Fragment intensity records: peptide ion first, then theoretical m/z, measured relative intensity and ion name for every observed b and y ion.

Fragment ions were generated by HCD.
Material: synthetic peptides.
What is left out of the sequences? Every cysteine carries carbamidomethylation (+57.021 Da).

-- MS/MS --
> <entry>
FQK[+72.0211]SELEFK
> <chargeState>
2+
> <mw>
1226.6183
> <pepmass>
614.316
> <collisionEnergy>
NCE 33
             m/z    INTENSITY [%]       Annotation
==================================================
         147.113               31               y1
         276.134               34               b2
         294.181               53               y2
         423.224               15               y3
         476.250               16               b3
         476.753                3           y7(2+)
         536.308               20               y4
         540.782                5           y8(2+)
         563.282                1               b4
         665.350               14               y5
         692.325                2               b5
         752.383               62               y6
         805.409                2               b6
         952.499              100               y7
        1080.557                7               y8

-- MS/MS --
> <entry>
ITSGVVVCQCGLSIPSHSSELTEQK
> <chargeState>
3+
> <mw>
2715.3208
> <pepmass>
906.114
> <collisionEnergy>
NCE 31
             m/z    INTENSITY [%]       Annotation
==================================================
         147.113               15               y1
         215.139               47               b2
         275.171               11               y2
         302.171                9               b3
         359.193               20               b4
         404.214                6               y3
         458.261               30               b5
         505.262               12               y4
         529.759               13           y9(2+)
         557.329               14               b6
         573.275                2          y10(2+)
         618.346                7               y5
         621.802               34          y11(2+)
         656.398                4               b7
         678.344               21          y12(2+)
         721.860                4          y13(2+)
         747.388               12               y6
         778.402                4          y14(2+)
         806.912                8          y15(2+)
         834.420                8               y7
         886.928                8          y16(2+)
         898.445               13          b17(2+)
         921.452               12               y8
         944.487                3               b9
         950.957                7          y17(2+)
         985.477                7          b19(2+)
        1030.972               30          y18(2+)
        1049.998                2          b20(2+)
        1058.511               16               y9
        1080.507               38          y19(2+)
        1130.041                5          y20(2+)
        1145.543                3              y10
        1161.539                1              b11
        1179.575                7          y21(2+)
        1208.086                4          y22(2+)
        1242.596              100              y11
        1251.602               11          y23(2+)
        1274.623                1              b12
        1302.126                4          y24(2+)
        1355.680                6              y12
        1442.712               10              y13
        1612.818                4              y15
        1772.848                3              y16
        1882.915                1              b18

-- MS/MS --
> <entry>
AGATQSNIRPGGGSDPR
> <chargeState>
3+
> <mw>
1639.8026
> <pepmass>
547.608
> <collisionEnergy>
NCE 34
             m/z    INTENSITY [%]       Annotation
==================================================
         129.066                6               b2
         175.119                9               y1
         200.103                5               b3
         272.172              100               y2
         301.151                3               b4
         429.209                1               b5
         506.270                1          y10(2+)
         563.292                1          y11(2+)
         606.808                4          y12(2+)
         670.837                2          y13(2+)
         721.361                2          y14(2+)
         742.348                2               y8
         743.368                1               b8
         785.390                1          y16(2+)
         899.469                1               b9

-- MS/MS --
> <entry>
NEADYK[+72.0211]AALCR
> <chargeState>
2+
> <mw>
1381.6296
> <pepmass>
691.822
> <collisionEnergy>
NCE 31
             m/z    INTENSITY [%]       Annotation
==================================================
         175.119               35               y1
         244.093              100               b2
         315.130               33               b3
         430.157               19               b4
         590.308                1               y5
         593.220                5               b5
         604.766                1          b10(2+)
         793.336                5               b6
         864.373                3               b7
         935.411                2               b8
         953.487                1               y7
        1068.514                1               y8
        1208.525                1              b10